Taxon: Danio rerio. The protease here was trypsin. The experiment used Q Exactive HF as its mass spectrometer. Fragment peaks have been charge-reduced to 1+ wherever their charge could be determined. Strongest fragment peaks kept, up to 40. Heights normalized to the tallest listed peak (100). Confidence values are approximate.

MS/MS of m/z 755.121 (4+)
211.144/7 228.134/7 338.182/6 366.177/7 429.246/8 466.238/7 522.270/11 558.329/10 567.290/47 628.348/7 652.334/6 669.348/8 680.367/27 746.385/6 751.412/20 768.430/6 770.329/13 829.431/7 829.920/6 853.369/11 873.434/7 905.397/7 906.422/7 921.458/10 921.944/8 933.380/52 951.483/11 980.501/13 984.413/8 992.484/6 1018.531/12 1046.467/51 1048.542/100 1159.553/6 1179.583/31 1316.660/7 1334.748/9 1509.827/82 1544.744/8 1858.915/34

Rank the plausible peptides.
ANDHQGFYLLNSIVEHMPAEAITQYR - 99%

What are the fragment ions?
{"228.134": "internal LN", "338.182": "y2", "366.177": "internal VEH", "466.238": "y3", "567.290": "y4", "680.367": "y5", "751.412": "y6", "770.329": "b7", "829.431": "y14^2+", "921.458": "y16-17^2+", "933.380": "b8", "951.483": "y8", "1046.467": "b9", "1048.542": "y9", "1159.553": "b10", "1179.583": "y10", "1316.660": "y11", "1544.744": "y13", "1858.915": "y16"}

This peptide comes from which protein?
Exportin-2 (cse1l, Q7SZC2), residues 742 to 767.